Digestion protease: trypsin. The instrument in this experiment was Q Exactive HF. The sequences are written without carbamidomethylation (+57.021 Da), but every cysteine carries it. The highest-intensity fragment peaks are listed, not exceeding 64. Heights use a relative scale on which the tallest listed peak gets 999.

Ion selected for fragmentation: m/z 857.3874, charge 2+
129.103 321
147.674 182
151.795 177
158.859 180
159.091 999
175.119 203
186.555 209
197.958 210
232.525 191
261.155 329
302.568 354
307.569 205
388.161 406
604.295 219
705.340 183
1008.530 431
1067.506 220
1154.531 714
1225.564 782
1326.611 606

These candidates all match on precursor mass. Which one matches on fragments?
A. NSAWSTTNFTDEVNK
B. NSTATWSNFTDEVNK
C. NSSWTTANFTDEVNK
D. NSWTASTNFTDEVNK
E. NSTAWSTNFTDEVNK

Best fit: D
Match counts for b and y ions: 4 for A, 3 for B, 3 for C, 8 for D and 5 for E.

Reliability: very high
Fragment matches: 129.103 [y1-H2O] | 159.091 [imm W] | 261.155 [y2] | 388.161 [b3] | 604.295 [y5] | 705.340 [y6] | 1067.506 [y9] | 1154.531 [y10] | 1225.564 [y11] | 1326.611 [y12]